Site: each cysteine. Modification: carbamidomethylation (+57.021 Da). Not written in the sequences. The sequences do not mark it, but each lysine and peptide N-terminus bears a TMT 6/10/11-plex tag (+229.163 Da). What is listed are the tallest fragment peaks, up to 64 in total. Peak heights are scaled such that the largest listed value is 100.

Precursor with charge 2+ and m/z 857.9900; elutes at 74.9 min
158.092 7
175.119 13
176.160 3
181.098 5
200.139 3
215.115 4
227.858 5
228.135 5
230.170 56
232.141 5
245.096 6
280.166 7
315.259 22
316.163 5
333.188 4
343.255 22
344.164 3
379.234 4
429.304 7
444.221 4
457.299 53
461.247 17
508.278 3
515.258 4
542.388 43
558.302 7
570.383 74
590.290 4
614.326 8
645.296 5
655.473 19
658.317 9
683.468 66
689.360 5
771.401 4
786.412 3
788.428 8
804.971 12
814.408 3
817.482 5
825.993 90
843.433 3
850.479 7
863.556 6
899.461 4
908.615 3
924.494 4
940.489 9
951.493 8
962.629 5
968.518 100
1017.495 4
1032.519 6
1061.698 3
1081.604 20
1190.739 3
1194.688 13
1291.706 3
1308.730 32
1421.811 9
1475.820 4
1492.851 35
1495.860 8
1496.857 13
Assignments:
175.119,y1 +R
232.141,y2 +G
333.188,y3 +T
461.247,y4 +Q
590.290,y5 +E
689.360,y6 +V
788.428,y7 +V
1032.519,y9 +PM[+15.9949]
343.255,b1 +I
457.299,b2 +N
570.383,b3 +L
683.468,b4 +I
158.092,y1-NH3
215.115,y2-NH3
316.163,y3-NH3
444.221,y4-NH3
771.401,y7-NH3
968.518,y9-CH4SO
1081.604,y10-CH4SO
1194.688,y11-CH4SO
1308.730,y12-CH4SO
863.556,b6-CH4SO
962.629,b7-CH4SO
1061.698,b8-CH4SO
1190.739,b9-CH4SO
315.259,a1
429.304,a2
542.388,a3
655.473,a4
825.993,p-CH4SO++
200.139,internal NL-CO
228.135,internal NL
245.096,internal PM[+15.9949]
344.164,internal PM[+15.9949]V
230.170,cleaved tag
Ranked matches:
* INLIPM[+15.9949]VVEQTGR (95%)
Modifications: oxidation on M6; Formula: C72[13C]4H132N19[15N]O22S; Calculated mass: 1713.9650 Da; Precursor mass error: +0.2 ppm; Share of listed intensity explained: 79%; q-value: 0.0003

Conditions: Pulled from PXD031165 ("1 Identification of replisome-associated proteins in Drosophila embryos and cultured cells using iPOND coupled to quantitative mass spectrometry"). The biological source of the sample is Drosophila melanogaster. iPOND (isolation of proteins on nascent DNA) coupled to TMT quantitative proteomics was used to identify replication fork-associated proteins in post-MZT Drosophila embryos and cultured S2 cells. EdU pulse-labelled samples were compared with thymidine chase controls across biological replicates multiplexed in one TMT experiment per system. Sample details: extract: iPOND streptavidin pull-down of EdU-labelled nascent chromatin; multiplexed conditions: EdU pulse and thymidine chase replicates. enzyme=trypsin. Precursor fragmentation: HCD.